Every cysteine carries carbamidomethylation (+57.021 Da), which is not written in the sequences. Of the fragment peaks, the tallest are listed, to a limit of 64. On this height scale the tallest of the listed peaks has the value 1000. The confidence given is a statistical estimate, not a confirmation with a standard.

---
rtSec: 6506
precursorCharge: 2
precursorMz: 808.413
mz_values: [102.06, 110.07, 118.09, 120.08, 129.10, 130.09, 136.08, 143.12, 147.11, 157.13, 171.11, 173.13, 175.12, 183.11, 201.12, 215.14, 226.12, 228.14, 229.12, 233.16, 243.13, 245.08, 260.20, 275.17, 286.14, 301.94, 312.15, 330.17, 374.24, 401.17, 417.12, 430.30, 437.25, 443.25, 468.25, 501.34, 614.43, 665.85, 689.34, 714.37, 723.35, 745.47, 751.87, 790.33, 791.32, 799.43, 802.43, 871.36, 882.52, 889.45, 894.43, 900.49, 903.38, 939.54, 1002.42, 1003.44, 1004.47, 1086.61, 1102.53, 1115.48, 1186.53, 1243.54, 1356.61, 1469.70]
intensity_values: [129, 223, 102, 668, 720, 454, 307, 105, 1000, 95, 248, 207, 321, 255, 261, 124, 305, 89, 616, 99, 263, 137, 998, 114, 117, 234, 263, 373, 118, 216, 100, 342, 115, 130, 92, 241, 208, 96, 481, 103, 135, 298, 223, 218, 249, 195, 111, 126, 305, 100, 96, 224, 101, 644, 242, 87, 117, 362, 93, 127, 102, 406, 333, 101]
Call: LGDDEFGHMLAGILK (prob. 0.99)
PTMs: none; Calculated mass: 1614.8076 Da; Cleavages seen: 14 of 14
Matched peaks:
102.06  E immonium
110.07  H immonium
120.08  F immonium
129.10  y1-H2O
130.09  y1-NH3
143.12  a2
147.11  y1
171.11  b2
245.08  int. DE
260.20  y2
286.14  b3
401.17  b4
417.12  int. GDDE
430.30  y4
501.34  y5
614.43  y6
665.85  y12^2
714.37  y13-H2O^2
723.35  y13^2
745.47  y7
751.87  y14^2
871.36  b8
882.52  y8
939.54  y9
1086.61  y10
1115.48  b10
1186.53  b11
1243.54  b12
1356.61  b13
1469.70  b14

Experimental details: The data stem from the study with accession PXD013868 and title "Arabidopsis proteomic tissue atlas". The material is from Arabidopsis thaliana. Sample details: strain: Columbia-0; genotype: wild type. Digest: trypsin. Run on Q Exactive HF, fragmented with HCD.